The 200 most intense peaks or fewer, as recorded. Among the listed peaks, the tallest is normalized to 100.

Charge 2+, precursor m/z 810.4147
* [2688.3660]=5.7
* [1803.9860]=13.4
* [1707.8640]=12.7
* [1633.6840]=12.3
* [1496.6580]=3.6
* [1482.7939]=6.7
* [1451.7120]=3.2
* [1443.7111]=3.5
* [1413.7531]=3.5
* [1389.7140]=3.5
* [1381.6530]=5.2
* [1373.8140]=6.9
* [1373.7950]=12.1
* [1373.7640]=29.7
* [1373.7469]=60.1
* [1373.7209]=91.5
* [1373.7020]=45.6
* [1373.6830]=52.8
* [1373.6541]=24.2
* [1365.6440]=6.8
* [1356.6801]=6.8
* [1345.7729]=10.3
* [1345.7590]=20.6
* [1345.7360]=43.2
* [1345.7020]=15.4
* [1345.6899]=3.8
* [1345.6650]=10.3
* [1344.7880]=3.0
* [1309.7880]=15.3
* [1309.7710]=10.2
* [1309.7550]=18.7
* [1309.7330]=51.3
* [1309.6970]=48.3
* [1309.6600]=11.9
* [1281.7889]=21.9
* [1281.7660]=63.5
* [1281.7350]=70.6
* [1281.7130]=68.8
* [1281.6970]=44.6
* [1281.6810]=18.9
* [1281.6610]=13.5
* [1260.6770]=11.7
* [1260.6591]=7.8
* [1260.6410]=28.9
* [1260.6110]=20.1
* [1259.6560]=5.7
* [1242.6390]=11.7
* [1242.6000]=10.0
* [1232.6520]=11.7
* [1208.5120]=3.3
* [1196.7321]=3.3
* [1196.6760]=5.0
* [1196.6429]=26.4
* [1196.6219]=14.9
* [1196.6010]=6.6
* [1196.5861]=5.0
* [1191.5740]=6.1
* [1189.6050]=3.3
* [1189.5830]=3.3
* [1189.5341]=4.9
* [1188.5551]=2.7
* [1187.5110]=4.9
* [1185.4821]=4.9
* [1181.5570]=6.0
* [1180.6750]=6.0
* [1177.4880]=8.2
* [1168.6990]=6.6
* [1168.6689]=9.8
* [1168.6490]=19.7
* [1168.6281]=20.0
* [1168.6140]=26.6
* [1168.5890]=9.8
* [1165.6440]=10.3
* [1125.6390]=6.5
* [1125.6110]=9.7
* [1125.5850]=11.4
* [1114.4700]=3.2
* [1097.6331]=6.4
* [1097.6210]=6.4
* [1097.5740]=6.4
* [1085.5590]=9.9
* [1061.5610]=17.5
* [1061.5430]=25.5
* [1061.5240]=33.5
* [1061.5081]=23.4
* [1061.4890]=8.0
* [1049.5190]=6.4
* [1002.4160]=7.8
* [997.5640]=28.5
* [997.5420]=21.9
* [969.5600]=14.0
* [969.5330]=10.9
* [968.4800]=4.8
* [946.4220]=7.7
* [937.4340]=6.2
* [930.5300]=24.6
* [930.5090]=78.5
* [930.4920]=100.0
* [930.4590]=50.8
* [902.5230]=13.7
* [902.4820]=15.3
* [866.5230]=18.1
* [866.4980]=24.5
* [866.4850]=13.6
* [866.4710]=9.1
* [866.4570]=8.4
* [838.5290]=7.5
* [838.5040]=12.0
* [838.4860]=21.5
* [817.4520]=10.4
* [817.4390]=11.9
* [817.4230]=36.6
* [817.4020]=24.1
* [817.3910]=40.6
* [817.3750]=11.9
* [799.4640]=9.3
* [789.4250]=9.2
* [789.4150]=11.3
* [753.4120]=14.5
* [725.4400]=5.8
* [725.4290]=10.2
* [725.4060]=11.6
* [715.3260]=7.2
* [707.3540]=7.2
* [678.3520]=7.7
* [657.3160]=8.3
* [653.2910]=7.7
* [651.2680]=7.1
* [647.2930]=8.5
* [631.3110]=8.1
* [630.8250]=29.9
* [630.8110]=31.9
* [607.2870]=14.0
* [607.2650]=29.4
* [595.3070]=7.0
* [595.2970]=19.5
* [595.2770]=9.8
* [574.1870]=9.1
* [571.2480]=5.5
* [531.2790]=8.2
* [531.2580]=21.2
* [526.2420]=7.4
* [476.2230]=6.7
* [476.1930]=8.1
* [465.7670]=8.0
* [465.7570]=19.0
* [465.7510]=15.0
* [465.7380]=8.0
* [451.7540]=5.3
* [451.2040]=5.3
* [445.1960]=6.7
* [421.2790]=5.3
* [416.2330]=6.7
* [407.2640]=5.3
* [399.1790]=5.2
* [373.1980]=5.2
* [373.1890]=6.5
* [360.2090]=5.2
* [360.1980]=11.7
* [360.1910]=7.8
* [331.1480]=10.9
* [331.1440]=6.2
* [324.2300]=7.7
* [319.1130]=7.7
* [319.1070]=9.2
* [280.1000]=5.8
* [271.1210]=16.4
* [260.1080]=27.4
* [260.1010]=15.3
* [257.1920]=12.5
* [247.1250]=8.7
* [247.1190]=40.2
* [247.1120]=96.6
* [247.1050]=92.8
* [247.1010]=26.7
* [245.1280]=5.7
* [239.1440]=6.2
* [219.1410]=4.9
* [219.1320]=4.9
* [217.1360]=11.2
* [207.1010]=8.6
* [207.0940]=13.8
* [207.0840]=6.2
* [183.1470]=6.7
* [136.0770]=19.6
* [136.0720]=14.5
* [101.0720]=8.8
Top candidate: MRM[+15.9949]ATPLLMQALPM
ID confidence: likely, 70%
Close rivals: M[+15.9949]RMATPLLMQALPM - long shot, 30%
Protein: HLA class II histocompatibility antigen gamma chain (CD74, P04233)
Precursor neutral mass: 1618.815 Da
Fragment annotation, assuming the first:
247.1120,y2
360.1980,y3
607.2650,b5
817.4020,b7
930.4920,b8
465.7510,b8++
1061.5240,b9
531.2580,b9++
1189.5830,b10
595.2970,b10++
1260.6410,b11
630.8110,b11++
1373.7020,b12
1097.5740,y10-NH3
1168.6140,y11-NH3
271.1210,b2-NH3
753.4120,b7-CH4SO
866.4850,b8-CH4SO
997.5420,b9-CH4SO
1125.5850,b10-CH4SO
1196.6219,b11-CH4SO
1242.6000,b11-H2O
1309.6970,b12-CH4SO
1356.6801,b12-NH3
678.3520,b12-H2O++
789.4150,a7
902.4820,a8
1345.7020,a12
324.2300,PLL internal
331.1440,MQA internal
373.1890,LMQ internal
476.2230,RM[+15.9949]AT internal
101.0720,immonium Q
631.3110,b11++ isotope

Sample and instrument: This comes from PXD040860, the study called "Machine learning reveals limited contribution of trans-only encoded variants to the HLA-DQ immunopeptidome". The sample under study is from Homo sapiens. Recorded for this sample: run type: fraction series; strain: IHW09023; material: HLA-homozygous B lymphoblastoid cells; medium: RPMI with 15% fetal bovine serum and sodium pyruvate; extract: HLA-DQ-bound peptides (SPVL3 antibody affinity eluate); fraction: RP-HPLC fraction 26. Enzyme: none (no digestion step). MS instrument: TripleTOF 5600.